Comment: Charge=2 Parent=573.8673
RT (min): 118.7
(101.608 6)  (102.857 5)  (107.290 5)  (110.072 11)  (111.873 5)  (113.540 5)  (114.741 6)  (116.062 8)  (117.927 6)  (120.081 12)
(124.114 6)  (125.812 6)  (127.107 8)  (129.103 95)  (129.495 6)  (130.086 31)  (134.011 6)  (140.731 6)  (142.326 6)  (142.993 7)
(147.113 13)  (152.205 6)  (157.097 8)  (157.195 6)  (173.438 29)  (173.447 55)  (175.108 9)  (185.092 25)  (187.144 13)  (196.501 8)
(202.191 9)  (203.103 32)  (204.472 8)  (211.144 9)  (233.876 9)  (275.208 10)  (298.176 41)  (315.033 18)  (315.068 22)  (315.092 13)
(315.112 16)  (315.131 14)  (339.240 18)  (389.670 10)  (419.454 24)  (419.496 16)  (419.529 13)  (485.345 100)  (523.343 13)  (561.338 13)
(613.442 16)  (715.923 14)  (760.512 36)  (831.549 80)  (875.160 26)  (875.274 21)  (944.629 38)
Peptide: TTLAFKPIKK (prob. 0.99)
Elemental formula: C55H95N13O13
Theoretical neutral mass: 1145.7172 Da
Backbone bonds with an ion: 8 of 9
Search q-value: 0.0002
From protein: DNA topoisomerase 2-alpha (TOP2A, P11388)
Stretches of unproven order: P7-I8
Peak identities: immonium F (120.08); y1-H2O+ (129.10); y1-NH3+ (130.09); y1+ (147.11); a2+ (175.11); b2-H2O+ (185.09); b2+ (203.10); internal PI (211.14); y2+ (275.21); b3-H2O+ (298.18); internal KPI (339.24); y4+ (485.35); y9++ (523.34); y5+ (613.44); y6+ (760.51); y7+ (831.55); y8+ (944.63)

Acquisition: Sample origin: Homo sapiens. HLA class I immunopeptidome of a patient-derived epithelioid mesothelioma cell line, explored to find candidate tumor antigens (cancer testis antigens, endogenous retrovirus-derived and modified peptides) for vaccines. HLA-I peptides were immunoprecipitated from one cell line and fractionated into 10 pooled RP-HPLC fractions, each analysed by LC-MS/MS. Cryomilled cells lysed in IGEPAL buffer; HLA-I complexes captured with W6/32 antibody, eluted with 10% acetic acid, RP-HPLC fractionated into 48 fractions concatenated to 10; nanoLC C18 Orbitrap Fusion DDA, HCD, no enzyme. The peptides were measured without protease digestion. The spectra were recorded on Orbitrap Fusion.